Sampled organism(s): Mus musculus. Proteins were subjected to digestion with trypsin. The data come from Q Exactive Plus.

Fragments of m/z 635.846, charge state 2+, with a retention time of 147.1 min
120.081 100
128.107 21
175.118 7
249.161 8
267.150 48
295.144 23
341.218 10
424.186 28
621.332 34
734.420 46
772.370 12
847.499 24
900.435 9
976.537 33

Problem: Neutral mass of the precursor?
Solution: Result 1269.677 Da; calc: (m/z − 1.00728) × 2.

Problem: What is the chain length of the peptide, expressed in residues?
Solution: The peptide has 10 residues.

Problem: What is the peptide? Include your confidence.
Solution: FFEILSPVYR
Match confidence: firm

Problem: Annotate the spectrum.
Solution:
120.081	imm. F
175.118	y1+
267.150	a2+
295.144	b2+
424.186	b3+
621.332	y5+
734.420	y6+
847.499	y7+
976.537	y8+

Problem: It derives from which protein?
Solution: Focal adhesion kinase 1 (Ptk2, P34152), residues 243 to 252.

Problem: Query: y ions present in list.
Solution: y1, y5, y6, y7 and y8.

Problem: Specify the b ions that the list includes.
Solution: b2 and b3.